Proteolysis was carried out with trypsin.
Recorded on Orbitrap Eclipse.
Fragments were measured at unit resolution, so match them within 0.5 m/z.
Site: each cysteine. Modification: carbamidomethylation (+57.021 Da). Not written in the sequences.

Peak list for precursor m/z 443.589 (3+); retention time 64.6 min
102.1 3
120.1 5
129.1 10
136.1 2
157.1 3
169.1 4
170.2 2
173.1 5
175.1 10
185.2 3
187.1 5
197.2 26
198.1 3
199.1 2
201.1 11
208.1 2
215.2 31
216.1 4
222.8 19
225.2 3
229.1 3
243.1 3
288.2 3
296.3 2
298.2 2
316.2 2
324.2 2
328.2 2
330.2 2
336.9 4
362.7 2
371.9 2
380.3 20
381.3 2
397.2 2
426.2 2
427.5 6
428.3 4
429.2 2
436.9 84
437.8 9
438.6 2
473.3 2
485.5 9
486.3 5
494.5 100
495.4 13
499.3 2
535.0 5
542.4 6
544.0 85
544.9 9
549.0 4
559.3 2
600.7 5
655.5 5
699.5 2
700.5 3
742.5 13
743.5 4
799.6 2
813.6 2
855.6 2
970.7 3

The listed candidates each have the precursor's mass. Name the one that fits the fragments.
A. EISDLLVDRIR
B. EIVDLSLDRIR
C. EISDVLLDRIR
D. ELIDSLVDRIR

Answer: B (EIVDLSLDRIR).

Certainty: firm, 99%
Fragment assignments: 175.1 = y1 +R; 288.2 = y2 +I; 222.8 = y3++ +R; 336.9 = y5++ +LD; 380.3 = y6++ +S; 436.9 = y7++ +L; 494.5 = y8++ +D; 544.0 = y9++ +V; 600.7 = y10++ +I; 243.1 = b2 +EI; 157.1 = y1-H2O; 485.5 = y8-H2O++; 102.1 = a1; 215.2 = a2; 742.5 = y6-NH3 or a7